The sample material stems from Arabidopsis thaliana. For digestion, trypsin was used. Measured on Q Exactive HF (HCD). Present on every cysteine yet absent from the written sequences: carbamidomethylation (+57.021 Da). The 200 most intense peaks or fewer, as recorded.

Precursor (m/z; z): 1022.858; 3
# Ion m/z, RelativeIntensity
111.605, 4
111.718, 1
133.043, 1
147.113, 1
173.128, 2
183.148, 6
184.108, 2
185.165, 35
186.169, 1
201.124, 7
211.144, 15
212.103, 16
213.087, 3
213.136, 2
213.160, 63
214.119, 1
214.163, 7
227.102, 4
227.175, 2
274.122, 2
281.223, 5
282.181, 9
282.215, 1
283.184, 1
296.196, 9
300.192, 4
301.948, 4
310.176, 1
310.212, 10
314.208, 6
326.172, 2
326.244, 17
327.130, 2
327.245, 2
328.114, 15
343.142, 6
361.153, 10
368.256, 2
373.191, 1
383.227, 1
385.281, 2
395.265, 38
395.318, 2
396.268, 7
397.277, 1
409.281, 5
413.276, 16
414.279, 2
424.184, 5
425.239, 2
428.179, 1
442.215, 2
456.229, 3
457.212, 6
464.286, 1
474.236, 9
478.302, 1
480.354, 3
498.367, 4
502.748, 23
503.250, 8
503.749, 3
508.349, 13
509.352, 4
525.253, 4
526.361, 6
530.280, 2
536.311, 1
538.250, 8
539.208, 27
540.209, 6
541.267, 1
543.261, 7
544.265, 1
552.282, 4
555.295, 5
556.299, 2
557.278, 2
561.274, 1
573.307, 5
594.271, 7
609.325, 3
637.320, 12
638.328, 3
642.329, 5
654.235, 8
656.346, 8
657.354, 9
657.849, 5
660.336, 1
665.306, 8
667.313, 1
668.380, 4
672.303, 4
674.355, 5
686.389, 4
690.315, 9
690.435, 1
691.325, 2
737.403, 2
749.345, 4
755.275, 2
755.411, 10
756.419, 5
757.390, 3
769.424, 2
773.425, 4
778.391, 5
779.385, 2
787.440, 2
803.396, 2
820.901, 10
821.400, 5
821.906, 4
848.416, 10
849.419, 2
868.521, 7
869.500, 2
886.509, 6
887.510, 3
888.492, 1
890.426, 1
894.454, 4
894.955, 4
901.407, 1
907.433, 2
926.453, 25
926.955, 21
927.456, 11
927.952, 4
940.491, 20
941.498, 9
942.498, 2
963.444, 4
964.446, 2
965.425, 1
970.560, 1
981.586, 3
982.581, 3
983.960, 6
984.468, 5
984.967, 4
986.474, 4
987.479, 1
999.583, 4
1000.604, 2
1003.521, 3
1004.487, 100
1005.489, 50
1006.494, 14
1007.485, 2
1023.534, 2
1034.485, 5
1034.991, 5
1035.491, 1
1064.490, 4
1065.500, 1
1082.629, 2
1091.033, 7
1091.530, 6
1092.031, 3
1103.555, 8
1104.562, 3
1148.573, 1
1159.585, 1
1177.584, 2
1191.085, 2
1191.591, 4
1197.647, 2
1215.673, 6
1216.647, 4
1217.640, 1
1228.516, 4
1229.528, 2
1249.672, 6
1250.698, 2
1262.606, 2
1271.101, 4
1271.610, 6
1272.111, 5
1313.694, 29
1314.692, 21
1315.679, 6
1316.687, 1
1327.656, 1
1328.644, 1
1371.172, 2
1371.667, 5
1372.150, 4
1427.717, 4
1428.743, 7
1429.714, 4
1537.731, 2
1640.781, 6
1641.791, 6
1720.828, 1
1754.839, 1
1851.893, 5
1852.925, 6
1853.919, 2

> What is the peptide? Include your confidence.
- VLLSICSLLTDPNPDDPLVPEIAHM(ox)YK, confident, 99%

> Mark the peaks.
133.04 -> C(cam) immonium, 147.11 -> y(1), 173.13 -> int(LS-28), 183.15 -> int(PL-28), 184.11 -> int(PN-28), 185.17 -> a(2), 186.17 -> a(2) isotope, 201.12 -> int(LS), 211.14 -> int(PL), 212.10 -> int(PN), 213.09 -> int(DP), 213.16 -> b(2), 214.16 -> b(2) isotope, 227.10 -> int(PE), 227.18 -> int(LL), 274.12 -> int(IC), 296.20 -> int(LLS-18), 310.18 -> y(2), 310.21 -> int(PLV), 314.21 -> int(LLS), 326.17 -> int(DPL), 326.24 -> b(3), 327.13 -> int(DPN), 327.25 -> b(3) isotope, 328.11 -> int(PDD), 343.14 -> int(SIC-18), 361.15 -> int(SIC), 385.28 -> a(4), 395.27 -> b(4)-18, 396.27 -> b(4)-18 isotope, 413.28 -> b(4), 414.28 -> b(4) isotope, 424.18 -> int(DPNP), 425.24 -> int(DPLV), 428.18 -> int(TDPN), 457.21 -> y(3), 474.24 -> int(LSIC), 498.37 -> a(5), 502.75 -> y(8)(2+), 503.25 -> y(8)(2+) isotope, 503.75 -> y(8)(2+) 2nd isotope, 508.35 -> b(5)-18, 509.35 -> b(5)-18 isotope, 526.36 -> b(5), 536.31 -> int(PLVPE), 538.25 -> int(PDDPL), 539.21 -> int(PNPDD), 540.21 -> int(PNPDD) isotope, 552.28 -> y(9)(2+), 594.27 -> y(4), 637.32 -> int(PDDPLV), 638.33 -> int(PDDPLV) isotope, 657.35 -> y(11)(2+), 657.85 -> y(11)(2+) isotope, 665.31 -> y(5), 668.38 -> b(6)-18, 686.39 -> b(6), 755.41 -> b(7)-18, 756.42 -> b(7)-18 isotope, 773.43 -> b(7), 778.39 -> y(6), 820.90 -> y(14)(2+), 821.40 -> y(14)(2+) isotope, 821.91 -> y(14)(2+) 2nd isotope, 886.51 -> b(8), 887.51 -> b(8) isotope, 894.45 -> y(16)-64(2+), 894.96 -> y(16)-64(2+) isotope, 907.43 -> y(7), 926.45 -> y(16)(2+), 926.96 -> y(16)(2+) isotope, 927.46 -> y(16)(2+) 2nd isotope, 927.95 -> y(16)(2+) 3rd isotope, 940.49 -> y(8)-64, 941.50 -> y(8)-64 isotope, 942.50 -> y(8)-64 2nd isotope, 981.59 -> b(9)-18, 982.58 -> b(9)-18 isotope, 983.96 -> y(17)(2+), 984.47 -> y(17)(2+) isotope, 984.97 -> y(17)(2+) 2nd isotope, 986.47 -> y(8)-18, 987.48 -> y(8)-18 isotope, 999.58 -> b(9), 1004.49 -> y(8), 1005.49 -> y(8) isotope, 1006.49 -> y(8) 2nd isotope, 1034.49 -> y(18)(2+), 1034.99 -> y(18)(2+) isotope, 1035.49 -> y(18)(2+) 2nd isotope, 1082.63 -> b(10)-18, 1091.03 -> y(19)(2+), 1091.53 -> y(19)(2+) isotope, 1092.03 -> y(19)(2+) 2nd isotope, 1103.56 -> y(9), 1104.56 -> y(9) isotope, 1191.09 -> y(21)(2+), 1191.59 -> y(21)(2+) isotope, 1197.65 -> b(11)-18, 1215.67 -> b(11), 1216.65 -> y(10), 1217.64 -> y(10) isotope, 1262.61 -> y(22)-17(2+), 1271.10 -> y(22)(2+), 1271.61 -> y(22)(2+) isotope, 1272.11 -> y(22)(2+) 2nd isotope, 1313.69 -> y(11), 1314.69 -> y(11) isotope, 1327.66 -> y(23)(2+), 1371.17 -> y(24)(2+), 1427.72 -> y(25)(2+), 1640.78 -> y(14), 1641.79 -> y(14) isotope, 1754.84 -> y(15), 1851.89 -> y(16)

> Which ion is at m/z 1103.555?
Peak at m/z 1103.555, assigned y(9): the last 9 residues (VPEIAHMYK), charge 1+.